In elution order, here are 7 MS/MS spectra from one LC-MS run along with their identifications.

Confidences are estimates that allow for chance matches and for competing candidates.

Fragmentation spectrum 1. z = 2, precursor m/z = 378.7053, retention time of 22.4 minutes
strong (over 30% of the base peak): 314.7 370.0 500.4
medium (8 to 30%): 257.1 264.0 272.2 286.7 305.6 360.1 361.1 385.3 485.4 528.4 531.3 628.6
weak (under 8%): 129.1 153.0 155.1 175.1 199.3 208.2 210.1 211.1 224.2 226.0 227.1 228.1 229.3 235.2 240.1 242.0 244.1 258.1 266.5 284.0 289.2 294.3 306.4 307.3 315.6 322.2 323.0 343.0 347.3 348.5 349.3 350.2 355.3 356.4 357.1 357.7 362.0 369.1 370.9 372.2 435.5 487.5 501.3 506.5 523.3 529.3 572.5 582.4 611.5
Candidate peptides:
1) GAQDLPR: 99%
Fragment assignments: 129.1: b2; 175.1: y1; 240.1: b3-NH3; 257.1: b3; 272.2: y2; 314.7: y5^2; 370.0: precursor-H2O^2; 372.2: b4; 385.3: y3; 485.4: b5; 500.4: y4; 501.3: y4 iso1; 582.4: b6

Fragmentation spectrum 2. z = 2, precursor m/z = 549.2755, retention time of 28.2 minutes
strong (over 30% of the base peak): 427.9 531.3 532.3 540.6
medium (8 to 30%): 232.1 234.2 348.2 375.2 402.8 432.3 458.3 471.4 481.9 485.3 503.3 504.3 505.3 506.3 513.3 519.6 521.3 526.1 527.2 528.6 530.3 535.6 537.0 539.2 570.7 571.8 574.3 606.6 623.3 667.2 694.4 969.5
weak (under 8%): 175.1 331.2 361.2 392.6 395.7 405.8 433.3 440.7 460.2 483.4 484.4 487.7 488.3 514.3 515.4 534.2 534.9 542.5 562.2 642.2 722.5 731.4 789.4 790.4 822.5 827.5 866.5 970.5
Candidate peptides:
1) KGSMAYVEGR: 99%
Fragment assignments: 175.1: y1; 232.1: y2; 361.2: y3; 458.3: b5-NH3; 460.2: y4; 485.3: y9^2; 540.6: precursor-H2O^2; 623.3: y5; 694.4: y6; 866.5: b8; 969.5: y9; 970.5: y9 iso1

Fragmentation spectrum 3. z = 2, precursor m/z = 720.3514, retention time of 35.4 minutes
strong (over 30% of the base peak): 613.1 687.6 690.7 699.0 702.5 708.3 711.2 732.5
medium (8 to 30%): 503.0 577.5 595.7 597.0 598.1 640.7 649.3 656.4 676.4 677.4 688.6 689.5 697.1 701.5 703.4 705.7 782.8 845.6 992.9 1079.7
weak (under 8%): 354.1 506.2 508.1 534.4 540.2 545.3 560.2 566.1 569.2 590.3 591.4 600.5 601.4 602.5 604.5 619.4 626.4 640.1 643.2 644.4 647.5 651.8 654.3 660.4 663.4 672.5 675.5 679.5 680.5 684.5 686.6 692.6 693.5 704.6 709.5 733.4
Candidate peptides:
1) AASMSM[Oxidation]IPTSTGAAK: 99%
Fragment assignments: 534.4: y6; 597.0: y12-H2O^2; 649.3: y13^2; 708.3: b7; 711.2: precursor-H2O^2; 732.5: y8; 733.4: y8 iso1; 845.6: y9; 1079.7: y11

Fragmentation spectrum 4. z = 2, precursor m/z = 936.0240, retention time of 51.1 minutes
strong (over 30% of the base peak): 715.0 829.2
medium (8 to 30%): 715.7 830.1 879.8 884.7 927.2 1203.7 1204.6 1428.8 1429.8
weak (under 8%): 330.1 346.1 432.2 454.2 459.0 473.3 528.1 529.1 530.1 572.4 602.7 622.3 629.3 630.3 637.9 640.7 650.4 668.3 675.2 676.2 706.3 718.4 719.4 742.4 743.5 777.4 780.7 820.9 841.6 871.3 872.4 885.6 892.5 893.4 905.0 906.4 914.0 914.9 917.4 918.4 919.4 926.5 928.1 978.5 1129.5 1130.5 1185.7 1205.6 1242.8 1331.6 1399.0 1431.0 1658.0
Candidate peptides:
1) ITPMPGAPQHVLGVANIR: 99%
Fragment assignments: 473.3: y4; 629.3: y6; 630.3: y6 iso1; 668.3: b7; 715.0: y14^2; 742.4: y7; 743.5: y7 iso1; 829.2: y16^2; 841.6: y8; 879.8: y17^2; 893.4: b9; 927.2: precursor-H2O^2; 978.5: y9; 1129.5: b11; 1130.5: b11 iso1; 1203.7: y11; 1204.6: y11 iso1; 1331.6: y13; 1428.8: y14; 1429.8: y14 iso1

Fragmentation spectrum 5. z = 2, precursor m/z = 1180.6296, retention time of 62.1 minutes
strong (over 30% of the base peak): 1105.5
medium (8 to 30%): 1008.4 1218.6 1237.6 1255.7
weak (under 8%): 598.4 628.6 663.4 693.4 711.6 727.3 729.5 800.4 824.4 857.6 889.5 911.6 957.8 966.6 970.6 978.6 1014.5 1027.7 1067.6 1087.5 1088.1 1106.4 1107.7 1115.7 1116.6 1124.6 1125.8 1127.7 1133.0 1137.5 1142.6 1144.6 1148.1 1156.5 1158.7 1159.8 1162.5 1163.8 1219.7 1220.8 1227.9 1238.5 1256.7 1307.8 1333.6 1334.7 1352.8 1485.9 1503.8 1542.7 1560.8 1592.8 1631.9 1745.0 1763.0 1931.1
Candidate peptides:
1) VTSSQLLQGLDLPPPSEPAAPSR: 99%
Fragment assignments: 857.6: b8; 1008.4: y10; 1027.7: b10; 1105.5: y11; 1106.4: y11 iso1; 1142.6: b11; 1218.6: y12; 1219.7: y12 iso1; 1237.6: b12-H2O; 1255.7: b12; 1256.7: b12 iso1; 1333.6: y13; 1352.8: b13; 1503.8: y15; 1631.9: y16; 1763.0: b17

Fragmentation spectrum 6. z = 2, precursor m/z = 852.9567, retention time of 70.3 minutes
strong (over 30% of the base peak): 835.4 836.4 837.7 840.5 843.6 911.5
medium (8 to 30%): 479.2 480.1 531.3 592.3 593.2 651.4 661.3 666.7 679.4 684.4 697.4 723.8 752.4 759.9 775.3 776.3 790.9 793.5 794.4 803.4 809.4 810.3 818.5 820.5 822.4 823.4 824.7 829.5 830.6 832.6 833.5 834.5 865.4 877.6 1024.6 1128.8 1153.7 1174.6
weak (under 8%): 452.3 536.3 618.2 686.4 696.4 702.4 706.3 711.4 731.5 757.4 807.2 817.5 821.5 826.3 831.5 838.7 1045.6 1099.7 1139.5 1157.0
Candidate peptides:
1) LYGSMELAPLVGLADR: 90%
Fragment assignments: 531.3: y5; 686.4: y13^2; 794.4: b7; 840.5: y8; 843.6: precursor-H2O^2; 865.4: b8; 911.5: y9; 1024.6: y10; 1153.7: y11; 1174.6: b11

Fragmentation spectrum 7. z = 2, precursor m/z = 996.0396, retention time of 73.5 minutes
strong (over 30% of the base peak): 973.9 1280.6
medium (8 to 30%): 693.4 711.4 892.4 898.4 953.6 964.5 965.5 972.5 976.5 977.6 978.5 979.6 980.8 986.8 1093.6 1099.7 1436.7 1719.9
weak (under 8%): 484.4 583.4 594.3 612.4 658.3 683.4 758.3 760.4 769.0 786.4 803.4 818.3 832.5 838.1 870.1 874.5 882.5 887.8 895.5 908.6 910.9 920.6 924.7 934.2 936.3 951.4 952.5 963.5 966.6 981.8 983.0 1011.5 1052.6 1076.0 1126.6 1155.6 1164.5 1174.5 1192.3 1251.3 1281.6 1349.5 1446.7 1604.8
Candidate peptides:
1) TLIVQGVPGDLPDWIDPR: 99%
Fragment assignments: 594.3: b6-H2O; 612.4: b6; 683.4: a7; 693.4: b7-H2O; 711.4: b7; 832.5: y15^2; 898.4: y7; 963.5: b10-NH3; 986.8: precursor-H2O^2; 1011.5: y8; 1093.6: b11; 1126.6: y9; 1280.6: y11; 1281.6: y11 iso1; 1436.7: y13; 1604.8: b15; 1719.9: b16

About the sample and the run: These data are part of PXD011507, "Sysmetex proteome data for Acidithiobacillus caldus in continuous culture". Species sampled: Acidithiobacillus caldus. The sample: strain: DSM 8584; genome: GCF_000175575.2; setting: axenic continuous culture, 38 °C; medium: Mackintosh basal salt medium with 5 mM potassium tetrathionate, pH 2.0. Digested with trypsin. These are CID spectra acquired on LTQ Orbitrap Elite. The fragment scans are low resolution (about ±0.5 m/z).